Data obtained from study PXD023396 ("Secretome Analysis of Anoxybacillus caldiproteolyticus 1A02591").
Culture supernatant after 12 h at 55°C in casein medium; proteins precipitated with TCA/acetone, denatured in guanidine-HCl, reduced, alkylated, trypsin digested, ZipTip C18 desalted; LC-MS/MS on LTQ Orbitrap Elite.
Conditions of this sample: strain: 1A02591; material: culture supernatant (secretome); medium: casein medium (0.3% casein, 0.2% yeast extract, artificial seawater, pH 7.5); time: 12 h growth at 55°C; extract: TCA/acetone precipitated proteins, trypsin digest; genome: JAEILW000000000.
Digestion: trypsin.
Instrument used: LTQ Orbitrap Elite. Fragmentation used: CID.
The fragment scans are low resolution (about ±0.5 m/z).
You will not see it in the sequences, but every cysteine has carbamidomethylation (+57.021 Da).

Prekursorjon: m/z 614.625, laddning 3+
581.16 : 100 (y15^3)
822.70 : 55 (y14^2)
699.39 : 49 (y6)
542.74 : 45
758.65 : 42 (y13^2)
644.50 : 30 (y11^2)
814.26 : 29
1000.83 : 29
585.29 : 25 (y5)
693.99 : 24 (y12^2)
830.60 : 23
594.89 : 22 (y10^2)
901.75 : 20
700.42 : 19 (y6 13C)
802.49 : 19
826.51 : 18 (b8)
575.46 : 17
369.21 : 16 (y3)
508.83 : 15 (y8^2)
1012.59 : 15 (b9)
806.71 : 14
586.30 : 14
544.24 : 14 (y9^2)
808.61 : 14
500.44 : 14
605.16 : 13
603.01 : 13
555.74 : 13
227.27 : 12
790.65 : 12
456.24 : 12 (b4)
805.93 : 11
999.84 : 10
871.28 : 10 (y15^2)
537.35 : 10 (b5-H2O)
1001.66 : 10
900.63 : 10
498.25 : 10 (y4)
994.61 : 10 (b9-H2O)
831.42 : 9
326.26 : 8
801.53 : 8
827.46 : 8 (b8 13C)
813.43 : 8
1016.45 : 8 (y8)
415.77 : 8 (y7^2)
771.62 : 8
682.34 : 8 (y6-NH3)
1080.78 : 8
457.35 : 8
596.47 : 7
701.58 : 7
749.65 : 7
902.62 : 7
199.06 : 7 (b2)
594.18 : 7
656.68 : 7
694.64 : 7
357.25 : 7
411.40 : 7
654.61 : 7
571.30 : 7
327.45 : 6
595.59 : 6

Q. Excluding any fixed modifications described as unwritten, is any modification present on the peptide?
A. Modifications to report: none.

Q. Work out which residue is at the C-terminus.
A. That is arginine (R).

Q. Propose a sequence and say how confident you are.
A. TPQEVVTAWMNSEGHR
Certainty: almost certain, 99%

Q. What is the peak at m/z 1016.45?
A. The signal at m/z 1016.45 corresponds to y8, namely the last 8 residues (WMNSEGHR), charge 1+.

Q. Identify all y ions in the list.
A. y3, y4, y5, y6, y7, y8, y9, y10, y11, y12, y13, y14 and y15.

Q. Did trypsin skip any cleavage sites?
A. None present.